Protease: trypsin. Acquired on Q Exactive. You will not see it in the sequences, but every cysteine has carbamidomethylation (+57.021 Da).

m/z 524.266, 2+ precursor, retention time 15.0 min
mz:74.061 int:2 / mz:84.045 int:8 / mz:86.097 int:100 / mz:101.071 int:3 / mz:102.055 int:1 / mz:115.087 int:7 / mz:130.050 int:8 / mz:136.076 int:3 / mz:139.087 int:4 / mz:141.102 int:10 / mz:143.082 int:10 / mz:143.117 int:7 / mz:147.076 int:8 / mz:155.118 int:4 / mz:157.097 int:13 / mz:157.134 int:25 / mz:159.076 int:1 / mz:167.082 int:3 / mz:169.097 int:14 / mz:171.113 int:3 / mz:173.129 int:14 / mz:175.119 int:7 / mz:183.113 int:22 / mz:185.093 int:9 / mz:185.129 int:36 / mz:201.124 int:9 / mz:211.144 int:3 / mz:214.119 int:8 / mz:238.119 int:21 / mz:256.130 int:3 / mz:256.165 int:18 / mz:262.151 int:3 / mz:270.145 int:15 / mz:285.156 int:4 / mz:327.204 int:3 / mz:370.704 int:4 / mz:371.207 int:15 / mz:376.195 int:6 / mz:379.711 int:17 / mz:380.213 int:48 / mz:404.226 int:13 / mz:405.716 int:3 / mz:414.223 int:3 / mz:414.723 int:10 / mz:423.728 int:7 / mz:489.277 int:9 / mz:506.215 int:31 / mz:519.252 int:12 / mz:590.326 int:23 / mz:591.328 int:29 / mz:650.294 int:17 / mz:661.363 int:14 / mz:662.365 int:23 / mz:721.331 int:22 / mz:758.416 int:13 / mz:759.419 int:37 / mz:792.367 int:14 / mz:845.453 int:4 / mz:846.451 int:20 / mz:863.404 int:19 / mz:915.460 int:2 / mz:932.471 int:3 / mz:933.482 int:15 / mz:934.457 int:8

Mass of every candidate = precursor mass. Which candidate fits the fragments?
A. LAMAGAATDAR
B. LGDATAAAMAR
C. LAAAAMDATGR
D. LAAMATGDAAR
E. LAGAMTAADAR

C, that is, LAAAAMDATGR. Series b and y, matched ions: 4 for A, 3 for B, 10 for C, 6 for D and 4 for E.

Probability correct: 0.99
Annotation: 175.119 y1 | 404.226 y4 | 519.252 y5 | 650.294 y6 | 721.331 y7 | 792.367 y8 | 863.404 y9 | 185.129 b2 | 256.165 b3 | 327.204 b4 | 157.134 a2 | 214.119 AAA internal | 285.156 AAAA internal | 74.061 Imm-T | 86.097 Imm-L/I
Probable co-eluting peptide: LSSPATLNSR, charge 2, m/z 523.29; its peaks: 201.124 b2 | 262.151 y2 | 376.195 y3 | 489.277 y4 | 590.326 y5 | 661.363 y6 | 758.416 y7 | 845.453 y8